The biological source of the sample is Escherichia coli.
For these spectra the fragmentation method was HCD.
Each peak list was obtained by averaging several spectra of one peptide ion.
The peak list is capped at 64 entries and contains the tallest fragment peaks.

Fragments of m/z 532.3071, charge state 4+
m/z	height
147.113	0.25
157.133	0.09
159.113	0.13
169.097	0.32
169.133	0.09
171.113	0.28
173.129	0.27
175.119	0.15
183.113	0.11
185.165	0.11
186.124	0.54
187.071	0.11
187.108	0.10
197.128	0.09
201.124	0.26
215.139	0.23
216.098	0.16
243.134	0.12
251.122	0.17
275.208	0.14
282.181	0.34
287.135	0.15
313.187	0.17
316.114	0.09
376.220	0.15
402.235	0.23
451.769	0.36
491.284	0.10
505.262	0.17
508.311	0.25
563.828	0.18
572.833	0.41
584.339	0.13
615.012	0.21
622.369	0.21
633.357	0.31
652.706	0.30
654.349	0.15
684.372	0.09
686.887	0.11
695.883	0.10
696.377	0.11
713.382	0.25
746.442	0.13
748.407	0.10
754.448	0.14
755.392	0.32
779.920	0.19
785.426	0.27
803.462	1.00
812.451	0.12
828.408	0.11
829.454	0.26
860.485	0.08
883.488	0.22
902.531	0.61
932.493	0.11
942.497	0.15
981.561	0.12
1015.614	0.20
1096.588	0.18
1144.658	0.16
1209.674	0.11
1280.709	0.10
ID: GIIK[+57.0215]VGEEVEIVGIKETQK
Confidence: weak, 50%
Runners-up: [+57.0215]-GIIKVGEEVEIVGIKETQK, weak, 40%
Positional isomers that this scan does not fully resolve.
Interpreted peaks (top candidate):
mz,ion
803.46,y7
902.53,y8
572.83,y10(2+)
451.77,y8(2+)
633.36,y5
652.71,y17(3+)
171.11,b2
829.45,y15(2+)
147.11,y1
508.31,y9(2+)
215.14,EI-28 internal
402.24,y7(2+)
883.49,b8
615.01,y16(3+)
622.37,y11(2+)
1015.61,y9
779.92,y14(2+)
563.83,y10-18(2+)
505.26,y4
1144.66,y10
376.22,y3
754.45,b7
746.44,y6
584.34,b16(3+)
243.13,EI internal
686.89,y12(2+)
187.07,GE internal
316.11,GEE internal